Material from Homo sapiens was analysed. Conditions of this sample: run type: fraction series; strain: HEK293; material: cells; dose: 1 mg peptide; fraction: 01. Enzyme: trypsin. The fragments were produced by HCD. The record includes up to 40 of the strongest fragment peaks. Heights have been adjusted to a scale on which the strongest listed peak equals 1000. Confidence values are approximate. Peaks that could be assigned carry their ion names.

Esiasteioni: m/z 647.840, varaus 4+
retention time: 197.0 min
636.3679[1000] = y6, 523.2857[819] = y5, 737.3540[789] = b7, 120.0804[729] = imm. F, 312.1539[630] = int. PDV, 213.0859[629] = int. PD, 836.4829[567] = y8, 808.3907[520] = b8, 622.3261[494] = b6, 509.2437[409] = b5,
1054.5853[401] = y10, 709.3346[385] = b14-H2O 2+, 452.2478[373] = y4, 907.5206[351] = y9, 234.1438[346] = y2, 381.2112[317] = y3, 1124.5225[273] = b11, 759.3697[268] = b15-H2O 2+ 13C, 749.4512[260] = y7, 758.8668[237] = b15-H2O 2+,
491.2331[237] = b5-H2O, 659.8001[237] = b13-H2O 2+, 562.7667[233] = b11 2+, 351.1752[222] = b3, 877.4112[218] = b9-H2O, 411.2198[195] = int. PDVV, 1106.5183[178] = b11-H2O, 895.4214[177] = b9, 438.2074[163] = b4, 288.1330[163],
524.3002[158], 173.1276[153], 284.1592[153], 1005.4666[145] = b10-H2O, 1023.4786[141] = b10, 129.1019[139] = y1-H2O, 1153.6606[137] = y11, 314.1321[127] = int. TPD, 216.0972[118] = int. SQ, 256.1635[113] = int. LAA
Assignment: (carb)-GIHSAIDASQTPDVVFASILAAFSK
Probability: 90%
Mods: carbamylation on the N-terminus
Theoretical neutral mass: 2587.3282 Da
Explained intensity: 95%
Backbone bonds with an ion: 19 of 24
Source protein: Adenylate kinase 2, mitochondrial (AK2, P54819)
Neutral mass: 2587.331 Da